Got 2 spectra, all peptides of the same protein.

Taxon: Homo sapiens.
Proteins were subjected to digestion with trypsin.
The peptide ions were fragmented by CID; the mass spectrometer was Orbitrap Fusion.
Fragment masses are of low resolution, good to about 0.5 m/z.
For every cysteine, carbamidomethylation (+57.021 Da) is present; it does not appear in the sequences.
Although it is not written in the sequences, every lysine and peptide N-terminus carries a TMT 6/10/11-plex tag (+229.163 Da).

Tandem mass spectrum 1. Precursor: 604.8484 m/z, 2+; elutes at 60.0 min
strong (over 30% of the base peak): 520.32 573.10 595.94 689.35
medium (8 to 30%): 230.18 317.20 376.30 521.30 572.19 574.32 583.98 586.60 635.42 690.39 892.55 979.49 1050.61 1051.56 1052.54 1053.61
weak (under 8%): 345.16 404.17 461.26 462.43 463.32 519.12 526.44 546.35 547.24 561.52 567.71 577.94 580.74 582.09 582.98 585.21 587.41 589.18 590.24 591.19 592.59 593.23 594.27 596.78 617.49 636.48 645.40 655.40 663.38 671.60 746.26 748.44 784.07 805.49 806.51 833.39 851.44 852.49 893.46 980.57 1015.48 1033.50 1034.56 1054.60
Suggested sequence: SSGIDGSK
Posterior probability: 0.99
Marked peaks: 376.30 y1, 463.32 y2, 520.32 y3, 635.42 y4, 748.44 y5, 805.49 y6, 892.55 y7, 317.20 b1, 404.17 b2, 461.26 b3, 689.35 b5, 746.26 b6, 833.39 b7, 546.35 a4, 595.94 prec-H2O²⁺, 462.43 b3 M+1, 521.30 y3 M+1, 636.48 y4 M+1, 690.39 b5 M+1, 806.51 y6 M+1, 893.46 y7 M+1

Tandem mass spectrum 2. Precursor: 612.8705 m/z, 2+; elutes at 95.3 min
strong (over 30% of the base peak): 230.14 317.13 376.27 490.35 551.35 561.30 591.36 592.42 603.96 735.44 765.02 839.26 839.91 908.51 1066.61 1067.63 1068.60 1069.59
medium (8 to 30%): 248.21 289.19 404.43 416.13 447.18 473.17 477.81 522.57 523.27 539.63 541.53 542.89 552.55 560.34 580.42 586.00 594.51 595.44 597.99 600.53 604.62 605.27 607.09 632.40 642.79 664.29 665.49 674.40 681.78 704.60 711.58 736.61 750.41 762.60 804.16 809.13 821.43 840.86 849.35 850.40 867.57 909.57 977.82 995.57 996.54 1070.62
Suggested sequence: SSFLANK
Posterior probability: 0.98
Marked peaks: 490.35 y2, 561.30 y3, 674.40 y4, 821.43 y5, 908.51 y6, 317.13 b1, 551.35 b3, 664.29 b4, 735.44 b5, 849.35 b6, 289.19 a1, 523.27 a3, 376.27 y1 or a2, 603.96 prec-H2O²⁺, 552.55 b3 M+1, 665.49 b4 M+1, 736.61 b5 M+1, 909.57 y6 M+1

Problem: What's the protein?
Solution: Kinesin-like protein KIF14 (KIF14, Q15058).